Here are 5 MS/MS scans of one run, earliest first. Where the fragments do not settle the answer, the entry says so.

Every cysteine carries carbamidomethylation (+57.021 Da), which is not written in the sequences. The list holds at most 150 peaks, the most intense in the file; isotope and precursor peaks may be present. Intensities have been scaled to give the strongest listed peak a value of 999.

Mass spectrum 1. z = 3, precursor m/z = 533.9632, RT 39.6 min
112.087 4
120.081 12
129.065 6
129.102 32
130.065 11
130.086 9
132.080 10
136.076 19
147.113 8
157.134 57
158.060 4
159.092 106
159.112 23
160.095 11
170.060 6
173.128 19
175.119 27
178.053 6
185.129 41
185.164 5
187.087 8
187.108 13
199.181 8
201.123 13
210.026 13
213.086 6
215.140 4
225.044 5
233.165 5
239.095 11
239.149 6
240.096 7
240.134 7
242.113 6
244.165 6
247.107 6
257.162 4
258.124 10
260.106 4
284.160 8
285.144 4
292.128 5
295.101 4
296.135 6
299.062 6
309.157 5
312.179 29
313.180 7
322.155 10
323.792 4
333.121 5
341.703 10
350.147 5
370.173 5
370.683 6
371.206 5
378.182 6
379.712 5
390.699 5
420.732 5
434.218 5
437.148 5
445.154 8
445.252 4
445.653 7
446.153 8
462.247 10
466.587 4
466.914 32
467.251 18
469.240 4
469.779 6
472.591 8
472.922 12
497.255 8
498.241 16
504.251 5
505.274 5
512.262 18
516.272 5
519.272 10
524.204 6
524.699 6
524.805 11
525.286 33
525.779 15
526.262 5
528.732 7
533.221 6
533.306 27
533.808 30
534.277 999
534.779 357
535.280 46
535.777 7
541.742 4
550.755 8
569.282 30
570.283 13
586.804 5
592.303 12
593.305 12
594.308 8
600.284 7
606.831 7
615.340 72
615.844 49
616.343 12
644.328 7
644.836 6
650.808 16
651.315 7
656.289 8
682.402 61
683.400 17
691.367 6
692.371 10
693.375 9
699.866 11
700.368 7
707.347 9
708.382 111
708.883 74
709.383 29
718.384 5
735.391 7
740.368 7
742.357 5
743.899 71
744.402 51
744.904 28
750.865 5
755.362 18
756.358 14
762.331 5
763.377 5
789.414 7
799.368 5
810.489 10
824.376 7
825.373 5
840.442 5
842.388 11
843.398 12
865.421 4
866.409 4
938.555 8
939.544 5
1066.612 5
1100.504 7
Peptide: unassigned

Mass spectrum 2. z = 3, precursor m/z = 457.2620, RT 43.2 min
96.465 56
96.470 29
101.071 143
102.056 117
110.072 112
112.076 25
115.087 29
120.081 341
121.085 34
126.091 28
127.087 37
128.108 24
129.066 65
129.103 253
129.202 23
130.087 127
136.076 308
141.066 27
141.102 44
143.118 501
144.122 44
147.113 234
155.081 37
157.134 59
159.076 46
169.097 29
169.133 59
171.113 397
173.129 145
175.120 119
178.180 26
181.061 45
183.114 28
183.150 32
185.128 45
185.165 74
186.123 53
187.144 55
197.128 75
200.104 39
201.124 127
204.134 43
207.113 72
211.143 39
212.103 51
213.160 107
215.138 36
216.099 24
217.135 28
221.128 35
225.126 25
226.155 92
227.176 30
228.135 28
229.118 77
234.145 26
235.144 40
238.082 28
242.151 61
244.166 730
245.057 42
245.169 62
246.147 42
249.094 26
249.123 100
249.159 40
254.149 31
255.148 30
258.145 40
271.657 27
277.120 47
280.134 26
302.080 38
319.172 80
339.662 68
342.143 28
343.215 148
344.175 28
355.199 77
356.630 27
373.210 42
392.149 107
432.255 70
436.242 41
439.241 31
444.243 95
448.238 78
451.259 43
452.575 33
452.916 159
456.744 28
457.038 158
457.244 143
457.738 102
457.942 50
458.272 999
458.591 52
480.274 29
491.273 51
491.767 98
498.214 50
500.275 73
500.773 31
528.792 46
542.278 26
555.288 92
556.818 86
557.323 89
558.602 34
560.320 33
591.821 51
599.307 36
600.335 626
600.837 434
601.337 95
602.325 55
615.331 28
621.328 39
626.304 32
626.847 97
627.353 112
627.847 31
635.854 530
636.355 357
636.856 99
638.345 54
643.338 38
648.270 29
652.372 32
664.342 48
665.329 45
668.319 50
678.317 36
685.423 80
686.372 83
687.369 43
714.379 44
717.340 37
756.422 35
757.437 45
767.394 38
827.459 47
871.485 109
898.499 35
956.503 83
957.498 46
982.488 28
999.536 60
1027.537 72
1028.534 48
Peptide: VASLQKEIEQPK (95%)
Modified residues: none | Chemical formula: C60H104N16O20
Interpreted peaks:
101.071: Imm-Q
102.056: Imm-E
129.103: y1-H2O
130.087: y1-NH3
141.066: internal AS-H2O
143.118: a2
144.122: a2 isotope
147.113: y1
159.076: internal AS
171.113: b2
173.129: internal SL-CO
183.114: internal SL-H2O
201.124: internal SL
226.155: y2-H2O
242.151: internal LQ
244.166: y2
245.169: y2 isotope
258.145: b3
355.199: y3-NH3
436.242: y7^2
451.259: precursor-H2O^3
491.273: b9-NH3^2
491.767: y8-NH3^2
500.275: y8^2
500.773: y8^2 isotope
555.288: b10-NH3^2
556.818: y9^2
557.323: y9^2 isotope
591.821: y10-NH3^2
600.335: y10^2
600.837: y10^2 isotope
601.337: y10^2 2nd isotope
626.847: y11-H2O^2
627.353: y11-H2O^2 isotope
635.854: y11^2
636.355: y11^2 isotope
636.856: y11^2 2nd isotope
756.422: b7
871.485: y7
999.536: y8

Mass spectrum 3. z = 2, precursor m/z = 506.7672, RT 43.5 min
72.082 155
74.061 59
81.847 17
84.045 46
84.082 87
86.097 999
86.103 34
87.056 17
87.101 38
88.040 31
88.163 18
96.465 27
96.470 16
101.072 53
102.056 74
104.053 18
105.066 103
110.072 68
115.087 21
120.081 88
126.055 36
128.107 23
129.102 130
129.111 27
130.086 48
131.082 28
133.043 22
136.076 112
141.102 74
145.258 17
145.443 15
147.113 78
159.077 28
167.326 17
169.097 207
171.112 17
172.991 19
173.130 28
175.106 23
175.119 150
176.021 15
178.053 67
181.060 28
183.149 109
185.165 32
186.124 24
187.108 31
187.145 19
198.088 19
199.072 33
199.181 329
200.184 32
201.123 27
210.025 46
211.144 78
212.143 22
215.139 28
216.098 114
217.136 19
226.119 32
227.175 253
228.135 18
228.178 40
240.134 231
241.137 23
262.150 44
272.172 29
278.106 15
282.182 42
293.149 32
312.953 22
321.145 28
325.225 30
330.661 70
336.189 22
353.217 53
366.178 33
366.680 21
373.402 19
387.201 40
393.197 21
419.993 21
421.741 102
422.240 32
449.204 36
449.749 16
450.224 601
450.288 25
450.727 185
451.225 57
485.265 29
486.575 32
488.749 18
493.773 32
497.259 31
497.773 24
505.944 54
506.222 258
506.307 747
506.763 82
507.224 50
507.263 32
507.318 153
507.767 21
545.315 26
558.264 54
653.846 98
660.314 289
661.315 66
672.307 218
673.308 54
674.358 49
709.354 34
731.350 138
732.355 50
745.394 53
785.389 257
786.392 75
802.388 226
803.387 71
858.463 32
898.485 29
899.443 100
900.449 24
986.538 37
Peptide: IPAAPEQMR (65%); else other (35%)
Interpreted peaks:
84.045: Imm-E-H2O
86.097: Imm-L/I
87.101: Imm-L/I isotope
101.072: Imm-Q
102.056: Imm-E
104.053: Imm-M
175.119: y1
183.149: a2
211.144: b2
240.134: internal PAA
241.137: internal PAA isotope
282.182: b3
325.225: a4
330.661: y5^2
353.217: b4
366.178: y6^2
366.680: y6^2 isotope
450.224: y8^2
450.727: y8^2 isotope
451.225: y8^2 2nd isotope
506.763: precursor^2
507.263: precursor^2 isotope
507.767: precursor^2 2nd isotope
660.314: y5
661.315: y5 isotope
731.350: y6
732.355: y6 isotope
802.388: y7
803.387: y7 isotope
899.443: y8
900.449: y8 isotope

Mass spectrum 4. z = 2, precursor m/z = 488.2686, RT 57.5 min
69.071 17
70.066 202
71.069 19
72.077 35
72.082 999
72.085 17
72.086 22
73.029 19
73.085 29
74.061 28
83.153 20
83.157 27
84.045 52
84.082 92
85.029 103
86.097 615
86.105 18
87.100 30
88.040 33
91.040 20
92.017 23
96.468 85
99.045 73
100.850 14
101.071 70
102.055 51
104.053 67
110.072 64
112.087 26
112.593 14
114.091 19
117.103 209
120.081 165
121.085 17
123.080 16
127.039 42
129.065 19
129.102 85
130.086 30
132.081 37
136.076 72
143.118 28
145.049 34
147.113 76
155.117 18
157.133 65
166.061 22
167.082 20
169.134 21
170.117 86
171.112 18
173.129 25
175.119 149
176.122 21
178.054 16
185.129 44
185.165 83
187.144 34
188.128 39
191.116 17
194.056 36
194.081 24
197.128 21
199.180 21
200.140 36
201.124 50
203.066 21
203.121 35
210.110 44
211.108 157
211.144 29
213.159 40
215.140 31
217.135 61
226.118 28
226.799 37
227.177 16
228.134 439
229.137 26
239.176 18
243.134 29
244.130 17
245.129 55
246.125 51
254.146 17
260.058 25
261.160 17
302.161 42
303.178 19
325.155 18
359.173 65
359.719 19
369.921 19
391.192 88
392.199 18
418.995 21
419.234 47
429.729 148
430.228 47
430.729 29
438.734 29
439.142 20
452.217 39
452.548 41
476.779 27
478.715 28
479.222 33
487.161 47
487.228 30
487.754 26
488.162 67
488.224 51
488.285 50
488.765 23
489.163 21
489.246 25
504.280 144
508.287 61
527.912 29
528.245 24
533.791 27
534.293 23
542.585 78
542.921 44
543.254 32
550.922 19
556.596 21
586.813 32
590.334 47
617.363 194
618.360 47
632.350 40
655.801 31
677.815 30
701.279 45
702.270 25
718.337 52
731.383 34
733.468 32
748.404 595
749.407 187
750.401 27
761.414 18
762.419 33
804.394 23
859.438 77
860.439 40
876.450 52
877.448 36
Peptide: VQMLLSER (95%)
Modified residues: none | Chemical formula: C41H74N12O13S
Interpreted peaks:
72.082: Imm-V
84.045: Imm-E-H2O
86.097: Imm-L/I
87.100: Imm-L/I isotope
101.071: Imm-Q
102.055: Imm-E
104.053: Imm-M
112.087: Imm-R-NH3
173.129: internal LS-CO
175.119: y1
176.122: y1 isotope
199.180: internal LL-CO
200.140: a2
201.124: internal LS
211.108: b2-NH3
227.177: internal LL
228.134: b2
229.137: b2 isotope
244.130: y4-NH3^2
359.173: b3
391.192: y3
392.199: y3 isotope
429.729: y7-H2O^2
430.228: y7-H2O^2 isotope
430.729: y7-H2O^2 2nd isotope
438.734: y7^2
504.280: y4
617.363: y5
731.383: y6-NH3
748.404: y6
749.407: y6 isotope
859.438: y7-NH3
860.439: y7-NH3 isotope
876.450: y7
877.448: y7 isotope

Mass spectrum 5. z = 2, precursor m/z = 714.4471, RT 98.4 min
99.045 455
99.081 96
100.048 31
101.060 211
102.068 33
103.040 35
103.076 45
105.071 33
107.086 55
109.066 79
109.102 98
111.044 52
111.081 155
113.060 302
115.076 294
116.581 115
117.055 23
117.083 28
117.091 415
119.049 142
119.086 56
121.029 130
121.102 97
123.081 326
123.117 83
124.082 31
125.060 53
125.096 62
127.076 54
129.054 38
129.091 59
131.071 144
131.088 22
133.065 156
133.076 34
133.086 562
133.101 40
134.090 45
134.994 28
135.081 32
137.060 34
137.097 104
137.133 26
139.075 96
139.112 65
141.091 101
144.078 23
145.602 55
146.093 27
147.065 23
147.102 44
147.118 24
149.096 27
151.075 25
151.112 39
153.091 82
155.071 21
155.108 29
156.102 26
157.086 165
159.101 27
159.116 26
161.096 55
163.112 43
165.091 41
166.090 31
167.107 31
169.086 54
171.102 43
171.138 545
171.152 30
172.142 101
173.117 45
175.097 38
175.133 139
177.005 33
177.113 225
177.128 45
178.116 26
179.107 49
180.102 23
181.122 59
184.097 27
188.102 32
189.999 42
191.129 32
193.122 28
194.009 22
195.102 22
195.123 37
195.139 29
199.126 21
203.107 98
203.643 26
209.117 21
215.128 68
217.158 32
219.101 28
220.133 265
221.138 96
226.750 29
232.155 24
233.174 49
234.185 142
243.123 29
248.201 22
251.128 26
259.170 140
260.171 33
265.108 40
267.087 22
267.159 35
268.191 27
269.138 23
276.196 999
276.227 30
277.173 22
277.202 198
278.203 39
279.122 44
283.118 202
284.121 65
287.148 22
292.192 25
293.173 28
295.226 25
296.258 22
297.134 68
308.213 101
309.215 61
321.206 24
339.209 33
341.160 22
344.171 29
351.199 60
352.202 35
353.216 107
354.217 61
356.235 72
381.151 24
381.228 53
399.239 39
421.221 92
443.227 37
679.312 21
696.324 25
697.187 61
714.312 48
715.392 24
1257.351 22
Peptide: not identified

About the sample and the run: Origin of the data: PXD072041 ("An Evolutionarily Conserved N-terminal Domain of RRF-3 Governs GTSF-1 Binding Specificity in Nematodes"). Species in the dataset: Caenorhabditis briggsae and Pristionchus pacificus. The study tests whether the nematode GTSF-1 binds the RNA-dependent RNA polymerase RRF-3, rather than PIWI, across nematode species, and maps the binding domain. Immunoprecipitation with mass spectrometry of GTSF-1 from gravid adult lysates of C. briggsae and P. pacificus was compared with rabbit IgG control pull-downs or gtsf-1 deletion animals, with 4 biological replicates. The sample: material: whole animals (gravid adults); genotype: wild type; treatment: IgG control (rabbit IgG); time: adult; extract: immunoprecipitation. The peptides result from digestion with trypsin. MS2 spectra: HCD, acquired on Q Exactive Plus.